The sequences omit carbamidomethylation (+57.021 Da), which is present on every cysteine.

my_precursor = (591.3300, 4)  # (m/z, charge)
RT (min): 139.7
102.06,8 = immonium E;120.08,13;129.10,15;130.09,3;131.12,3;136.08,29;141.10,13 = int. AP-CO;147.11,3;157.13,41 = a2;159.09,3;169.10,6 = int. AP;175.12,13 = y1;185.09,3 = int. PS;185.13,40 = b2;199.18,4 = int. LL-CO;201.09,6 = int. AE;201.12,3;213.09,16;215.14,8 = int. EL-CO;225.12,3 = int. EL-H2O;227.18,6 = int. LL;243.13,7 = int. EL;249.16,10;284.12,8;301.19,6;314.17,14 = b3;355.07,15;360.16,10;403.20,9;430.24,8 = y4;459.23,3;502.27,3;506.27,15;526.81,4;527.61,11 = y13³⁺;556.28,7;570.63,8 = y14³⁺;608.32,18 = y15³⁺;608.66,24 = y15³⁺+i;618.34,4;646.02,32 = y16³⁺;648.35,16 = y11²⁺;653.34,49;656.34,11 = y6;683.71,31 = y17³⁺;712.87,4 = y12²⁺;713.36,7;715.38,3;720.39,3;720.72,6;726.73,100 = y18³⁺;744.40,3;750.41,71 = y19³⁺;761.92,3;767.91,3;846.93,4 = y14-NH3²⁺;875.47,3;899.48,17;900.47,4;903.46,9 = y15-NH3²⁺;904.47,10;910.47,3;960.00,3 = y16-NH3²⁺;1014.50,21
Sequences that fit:
  LAELLLEREPLCLRPEAPSR, almost certain
Modified residues: only the fixed ones | Chemical formula: C103H176N30O31S | Calculated monoisotopic mass: 2361.2839 Da | Error: +3.0 ppm | Bonds covered: 12 of 19 | Protein's organism: Homo sapiens

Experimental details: Material from Homo sapiens was analysed. Experimental condition: material: peripheral blood mononuclear cells; treatment: inflammatory stimulation plus dexamethasone; extract: cytoplasmic proteins. Digestion of the proteins employed trypsin. Acquired with HCD fragmentation.